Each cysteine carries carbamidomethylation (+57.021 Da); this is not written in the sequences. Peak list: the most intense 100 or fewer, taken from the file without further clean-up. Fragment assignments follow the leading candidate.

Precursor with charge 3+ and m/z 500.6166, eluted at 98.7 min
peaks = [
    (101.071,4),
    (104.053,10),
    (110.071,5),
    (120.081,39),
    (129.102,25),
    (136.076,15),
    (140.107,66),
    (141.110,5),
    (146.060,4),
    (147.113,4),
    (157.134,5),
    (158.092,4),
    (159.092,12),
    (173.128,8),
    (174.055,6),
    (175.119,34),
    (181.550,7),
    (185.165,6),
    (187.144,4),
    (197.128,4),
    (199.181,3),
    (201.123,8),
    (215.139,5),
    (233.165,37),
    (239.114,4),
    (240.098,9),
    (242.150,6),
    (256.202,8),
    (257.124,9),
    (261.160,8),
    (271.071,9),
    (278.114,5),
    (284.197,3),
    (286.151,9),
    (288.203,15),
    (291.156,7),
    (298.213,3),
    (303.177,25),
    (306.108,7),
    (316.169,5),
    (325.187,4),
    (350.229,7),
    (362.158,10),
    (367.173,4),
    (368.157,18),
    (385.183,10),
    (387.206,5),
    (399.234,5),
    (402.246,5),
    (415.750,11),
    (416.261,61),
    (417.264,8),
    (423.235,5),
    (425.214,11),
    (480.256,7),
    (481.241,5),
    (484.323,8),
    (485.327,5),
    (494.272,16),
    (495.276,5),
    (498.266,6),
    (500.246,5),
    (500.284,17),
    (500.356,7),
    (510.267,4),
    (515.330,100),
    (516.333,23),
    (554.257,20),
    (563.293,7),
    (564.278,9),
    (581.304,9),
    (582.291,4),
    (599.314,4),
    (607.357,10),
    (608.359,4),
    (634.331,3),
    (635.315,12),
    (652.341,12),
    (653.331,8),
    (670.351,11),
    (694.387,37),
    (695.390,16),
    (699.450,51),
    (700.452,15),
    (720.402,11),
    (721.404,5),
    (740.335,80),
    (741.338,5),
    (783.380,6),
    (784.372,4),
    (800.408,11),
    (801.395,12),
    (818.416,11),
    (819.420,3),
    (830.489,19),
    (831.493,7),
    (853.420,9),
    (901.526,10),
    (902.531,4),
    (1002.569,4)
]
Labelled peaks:
175.119  y1
303.177  y2
416.261  y3
515.330  y4
699.450  y5
350.229  y5^2+
830.489  y6
415.750  y6^2+
901.526  y7
1002.569  y8
257.124  b2
385.183  b3
498.266  b4
599.314  b5
670.351  b6
801.395  b7
158.092  y1-17
286.151  y2-17
399.234  y3-17
239.114  b2-18
240.098  b2-17
367.173  b3-18
368.157  b3-17
480.256  b4-18
481.241  b4-17
581.304  b5-18
582.291  b5-17
652.341  b6-18
653.331  b6-17
783.380  b7-18
784.372  b7-17
101.071  a1
187.144  internal LT-28
197.128  internal LT-18
215.139  internal LT
242.150  internal QL
256.202  internal K(prop)V-28
284.197  internal K(prop)V
316.169  internal MK(prop)
387.206  internal AMK(prop)
104.053  imm. M
417.264  y3 M+1
516.333  y4 M+1
700.452  y5 M+1
831.493  y6 M+1
902.531  y7 M+1
Call: QQQLTAMK(prop)VIQR
Certainty: 0.45
Close rivals: QQQLTAMK(prop)VLQR (0.45)
I/L variants: identical fragment masses.
Measured neutral mass: 1498.828 Da

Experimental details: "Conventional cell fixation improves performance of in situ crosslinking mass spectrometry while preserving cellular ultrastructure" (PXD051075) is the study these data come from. Organisms in this study: Escherichia coli and Homo sapiens. Experimental condition: strain: A549; material: cells; treatment: 4% formaldehyde fixation; dose: 1 mM labeling reagent; time: 30 min labeling; medium: Ham's F-12K with 10% FBS. The peptides come from proteins digested with trypsin. Fragmentation by HCD; spectra measured on Orbitrap Eclipse.